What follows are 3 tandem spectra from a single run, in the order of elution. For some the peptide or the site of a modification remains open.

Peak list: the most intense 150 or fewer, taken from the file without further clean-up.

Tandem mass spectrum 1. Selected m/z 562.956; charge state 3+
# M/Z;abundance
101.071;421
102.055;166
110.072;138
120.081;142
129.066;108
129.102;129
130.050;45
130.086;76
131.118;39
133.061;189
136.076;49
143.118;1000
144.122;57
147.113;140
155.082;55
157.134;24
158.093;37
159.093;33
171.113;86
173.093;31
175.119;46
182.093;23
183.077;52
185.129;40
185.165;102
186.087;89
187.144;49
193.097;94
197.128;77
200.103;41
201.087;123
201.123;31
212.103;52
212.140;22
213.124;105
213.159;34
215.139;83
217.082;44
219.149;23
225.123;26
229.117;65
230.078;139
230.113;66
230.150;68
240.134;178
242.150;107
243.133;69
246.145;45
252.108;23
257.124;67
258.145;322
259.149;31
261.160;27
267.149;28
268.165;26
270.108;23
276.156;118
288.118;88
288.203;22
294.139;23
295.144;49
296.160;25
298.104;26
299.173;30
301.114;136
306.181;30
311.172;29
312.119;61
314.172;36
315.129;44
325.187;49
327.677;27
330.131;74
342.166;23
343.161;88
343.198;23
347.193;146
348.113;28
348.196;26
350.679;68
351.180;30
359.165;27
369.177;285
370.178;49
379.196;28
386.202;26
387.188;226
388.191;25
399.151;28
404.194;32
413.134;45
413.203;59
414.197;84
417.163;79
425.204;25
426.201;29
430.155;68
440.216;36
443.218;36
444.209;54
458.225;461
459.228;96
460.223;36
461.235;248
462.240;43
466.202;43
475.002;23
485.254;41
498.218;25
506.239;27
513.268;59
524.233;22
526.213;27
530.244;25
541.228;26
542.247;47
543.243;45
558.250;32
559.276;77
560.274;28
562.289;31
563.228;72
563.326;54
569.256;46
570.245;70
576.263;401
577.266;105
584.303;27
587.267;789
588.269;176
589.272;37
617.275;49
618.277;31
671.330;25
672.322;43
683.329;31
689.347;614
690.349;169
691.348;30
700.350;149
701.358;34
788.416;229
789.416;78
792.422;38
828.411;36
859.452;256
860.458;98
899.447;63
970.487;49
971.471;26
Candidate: [+57.0215]-LSEAELQAVIDNAEK
Estimated probability: 0.75
Runners-up: another sequence or form (prob. 0.25)
Fragment ions:
a1	143.118
b5	587.267
y6	689.347
b4	458.225
immonium Q	101.071
y5	576.263
b2	258.145
b3-H2O	369.177
y8	859.452
y4	461.235
y7	788.416
b3	387.188
b2-H2O	240.134
b5+i	588.269
y6+i	690.349
immonium E	102.055
b6	700.350
y3	347.193
y1	147.113
int DN	230.078
int DNA	301.114
y1-H2O	129.102
int EA	201.087
y2	276.156
int LQ	242.150
y5+i	577.266
int VI-CO	185.165
y8+i	860.458
b4+i	459.228
int NA	186.087
int IDN	343.161
int SEA	288.118
b1	171.113
int IDNA	414.197
int EL-CO	215.139
int SEAE	417.163
y7+i	789.416
a5	559.276
y1-NH3	130.086
int EAE	330.131
int EL	243.133
int DNAE	430.155
a2	230.150
int ID	229.117
b8	899.447
int EAE-H2O	312.119
a1+i	144.122
y4-NH3	444.209
int EA-H2O	183.077
b3-H2O+i	370.178
y9-NH3	970.487
b5-H2O	569.256
int SE	217.082
int NAE	315.129
y4+i	462.240
y6-NH3	672.322
y9-H2O(2+)	485.254
int QA	200.103
int NA-CO	158.093
b5+2i	589.272
b4-H2O	440.216
b7	828.411
int AEL	314.172
int VI	213.159
b6+i	701.358
y5-H2O	558.250
int EA-CO	173.093
b2+i	259.149
int ID-CO	201.123
int QAV	299.173
y6+2i	691.348
a5+i	560.274
y3+i	348.196
int EL-H2O	225.123
y7-NH3(2+)	386.202
b3+i	388.191
int AEL-H2O	296.160
y6-H2O	671.330
int SEA-H2O	270.108

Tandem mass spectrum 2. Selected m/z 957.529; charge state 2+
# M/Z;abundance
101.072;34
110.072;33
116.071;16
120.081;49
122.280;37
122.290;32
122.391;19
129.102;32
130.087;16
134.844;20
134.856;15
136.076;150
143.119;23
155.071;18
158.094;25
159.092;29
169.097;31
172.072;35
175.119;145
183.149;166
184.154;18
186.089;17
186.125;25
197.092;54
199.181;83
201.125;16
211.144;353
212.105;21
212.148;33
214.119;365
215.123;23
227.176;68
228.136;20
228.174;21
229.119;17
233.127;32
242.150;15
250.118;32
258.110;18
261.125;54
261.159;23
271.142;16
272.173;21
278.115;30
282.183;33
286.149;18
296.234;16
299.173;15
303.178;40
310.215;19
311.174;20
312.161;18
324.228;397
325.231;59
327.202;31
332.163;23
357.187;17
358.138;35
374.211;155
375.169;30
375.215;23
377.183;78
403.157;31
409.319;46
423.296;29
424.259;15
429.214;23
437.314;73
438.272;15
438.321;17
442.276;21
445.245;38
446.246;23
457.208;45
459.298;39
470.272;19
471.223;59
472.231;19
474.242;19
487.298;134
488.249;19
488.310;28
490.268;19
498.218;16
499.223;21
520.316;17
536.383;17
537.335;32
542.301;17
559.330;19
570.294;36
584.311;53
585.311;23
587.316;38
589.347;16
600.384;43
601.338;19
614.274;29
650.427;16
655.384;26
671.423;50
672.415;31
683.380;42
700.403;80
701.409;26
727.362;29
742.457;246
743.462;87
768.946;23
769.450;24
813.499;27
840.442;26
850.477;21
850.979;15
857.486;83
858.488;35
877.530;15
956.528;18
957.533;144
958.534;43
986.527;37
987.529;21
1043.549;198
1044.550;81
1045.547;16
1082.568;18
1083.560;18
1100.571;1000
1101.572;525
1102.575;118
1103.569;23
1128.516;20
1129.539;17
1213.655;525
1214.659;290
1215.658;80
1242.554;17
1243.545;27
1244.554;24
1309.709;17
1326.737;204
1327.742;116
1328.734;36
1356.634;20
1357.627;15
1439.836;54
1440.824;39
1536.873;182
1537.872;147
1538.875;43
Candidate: VNYPLLIGGEDAAILAQR selected as M+1
Estimated probability: 0.99
Runners-up: nothing close
Fragment ions:
y11	1100.571
y11+i	1101.572
y12	1213.655
int PLL	324.228
b2	214.119
int PL	211.144
y12+i	1214.659
y7	742.457
y13	1326.737
y10	1043.549
y15	1536.873
int PL-CO	183.149
y3	374.211
immonium Y	136.076
y15+i	1537.872
y1	175.119
y4	487.298
y11+2i	1102.575
y13+i	1327.742
y7+i	743.462
int LL-CO	199.181
y8	857.486
y10+i	1044.550
b6	700.403
y12+2i	1215.658
b3	377.183
int PLLI	437.314
int LL	227.176
int PLL+i	325.231
y14	1439.836
b2-NH3	197.092
int YP	261.125
y6	671.423
b4-NH3	457.208
y15+2i	1538.875
y5	600.384
b6-NH3	683.380
y2	303.178
b5	587.316
y9	986.527
b5-NH3	570.294
y13+2i	1328.734
y8+i	858.488
immonium Q	101.072
int PL+i	212.148
int NY-CO	250.118
int YP-CO	233.127
int NY	278.115
int NYP	375.169
b6+i	701.409
y1-NH3	158.094
a2	186.125
y15(2+)+i	769.450
y3+i	375.215
b2+i	215.123
y15(2+)	768.946
y11+3i	1103.569
y16(2+)	850.477
y9+i	987.529
int IGG	228.136
int NYPL	488.249
y4-NH3	470.272
y2-NH3	286.149
y11-H2O	1082.568
int DAA	258.110
int PL-CO+i	184.154
y3-NH3	357.187
int PLLI+i	438.321
y13-NH3	1309.709
y10+2i	1045.547
y16(2+)+i	850.979

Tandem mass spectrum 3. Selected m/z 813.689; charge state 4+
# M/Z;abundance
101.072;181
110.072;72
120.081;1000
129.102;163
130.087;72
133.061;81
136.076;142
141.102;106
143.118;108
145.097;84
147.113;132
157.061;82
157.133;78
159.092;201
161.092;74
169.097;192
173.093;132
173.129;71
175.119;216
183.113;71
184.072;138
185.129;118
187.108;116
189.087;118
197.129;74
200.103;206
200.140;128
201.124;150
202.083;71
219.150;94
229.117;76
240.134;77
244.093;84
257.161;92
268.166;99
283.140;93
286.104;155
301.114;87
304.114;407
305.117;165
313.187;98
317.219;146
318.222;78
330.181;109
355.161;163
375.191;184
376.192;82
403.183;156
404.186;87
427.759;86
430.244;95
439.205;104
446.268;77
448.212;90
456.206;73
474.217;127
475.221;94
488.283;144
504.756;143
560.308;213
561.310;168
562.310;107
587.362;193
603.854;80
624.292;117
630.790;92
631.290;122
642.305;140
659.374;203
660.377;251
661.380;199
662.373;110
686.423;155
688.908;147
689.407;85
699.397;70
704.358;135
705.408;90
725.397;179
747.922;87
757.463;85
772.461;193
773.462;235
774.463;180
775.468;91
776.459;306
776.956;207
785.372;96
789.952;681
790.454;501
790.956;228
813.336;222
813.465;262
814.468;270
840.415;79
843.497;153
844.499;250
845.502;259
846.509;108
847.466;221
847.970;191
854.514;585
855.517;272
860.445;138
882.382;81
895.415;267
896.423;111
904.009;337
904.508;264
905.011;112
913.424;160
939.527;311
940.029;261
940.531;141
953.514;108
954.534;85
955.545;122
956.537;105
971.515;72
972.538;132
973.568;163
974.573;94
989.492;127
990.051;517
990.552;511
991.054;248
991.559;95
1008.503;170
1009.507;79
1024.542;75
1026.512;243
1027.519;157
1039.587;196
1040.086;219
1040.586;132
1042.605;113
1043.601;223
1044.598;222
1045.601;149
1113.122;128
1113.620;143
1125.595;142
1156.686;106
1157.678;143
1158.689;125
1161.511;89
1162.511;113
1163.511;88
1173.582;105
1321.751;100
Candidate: VPAADSTPSSIFVTAIDTRPLAADPAVVIAER selected as M+1
Estimated probability: 0.99
Runners-up: nothing close
Fragment ions:
immonium F	120.081
y15(2+)	789.952
y8	854.514
y19(2+)	990.051
y19(2+)+i	990.552
y15(2+)+i	790.454
int DST	304.114
y17(2+)	904.009
y18(2+)	939.527
y8+i	855.517
b10-H2O	895.415
y17(2+)+i	904.508
y18(2+)+i	940.029
y19(2+)+2i	991.054
b11	1026.512
y15(2+)+2i	790.956
y16(2+)	847.466
y20(2+)+i	1040.086
y1	175.119
y20(2+)	1039.587
y16(2+)+i	847.970
b11-H2O	1008.503
int DST+i	305.117
int PAAD	355.161
b10	913.424
b11+i	1027.519
y6	686.423
int DST-H2O	286.104
y4	488.283
y21(2+)+i	1113.620
y18(2+)+2i	940.531
b7	642.305
y20(2+)+2i	1040.586
y21(2+)	1113.122
y17(2+)+2i	905.011
b10-H2O+i	896.423
b12	1173.582
y13	1321.751
b3	268.166
y19(2+)+3i	991.559
y8(2+)	427.759
y7	757.463
b11-H2O+i	1009.507
int PAA	240.134
b2	197.129
y28(3+)	971.515

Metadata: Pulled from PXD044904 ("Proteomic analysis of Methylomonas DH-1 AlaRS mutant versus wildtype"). The sample under study is from Methylomonas sp. The sample: strain: DH-1; material: cells; medium: nitrate mineral salts medium with 20% methane. Enzyme used for proteolysis: trypsin. Tandem mass spectra were obtained on Q Exactive Plus by means of HCD fragmentation.